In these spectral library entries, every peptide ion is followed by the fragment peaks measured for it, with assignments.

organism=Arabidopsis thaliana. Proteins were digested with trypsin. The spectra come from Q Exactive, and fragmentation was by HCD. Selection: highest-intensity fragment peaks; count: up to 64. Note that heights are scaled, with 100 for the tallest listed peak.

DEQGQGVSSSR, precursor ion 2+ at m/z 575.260
(129.065,3)
(158.093,2) "y1-NH3"
(168.077,2)
(175.119,5) "y1"
(181.060,8)
(185.056,2)
(186.087,8) "internal-QG"
(199.071,6)
(203.114,4)
(211.578,3)
(217.082,41) "a2"
(227.065,3) "b2-H2O"
(240.098,4) "internal-EQ-H2O"
(244.092,3) "internal-SSS-H2O"
(245.076,37) "b2"
(245.122,2) "y2-NH3"
(258.106,2) "internal-EQ"
(262.103,11) "internal-SSS"
(262.151,7) "y2"
(296.135,4)
(297.119,11)
(309.120,2)
(314.145,5) "internal-QGQ"
(325.111,2)
(337.114,4)
(343.124,5)
(349.181,13) "y3"
(351.681,2) "y7-H2O++"
(354.140,8)
(355.126,5) "b3-H2O"
(373.135,12) "b3"
(408.191,3)
(412.147,3) "b4-H2O"
(418.206,2) "y4-H2O"
(419.190,2) "y4-NH3"
(425.213,4)
(430.158,7) "b4"
(435.709,6)
(436.215,68) "y4"
(444.220,31) "y9-H2O++"
(447.184,3)
(453.222,4) "y9++"
(491.718,2)
(535.284,15) "y5"
(540.218,3)
(541.186,2) "b5-NH3"
(548.731,2)
(557.253,3)
(558.225,2)
(566.245,4)
(592.304,80) "y6"
(592.414,3)
(703.336,5) "y7-NH3"
(720.365,19) "y7"
(742.348,3)
(759.369,2) "y8-H2O"
(760.360,10) "y8-NH3"
(777.384,100) "y8"
(778.235,2)
(871.388,3)
(888.416,15) "y9-NH3"
(905.441,23) "y9"
(1044.464,2)
(1045.463,2)
Certainty: 0.99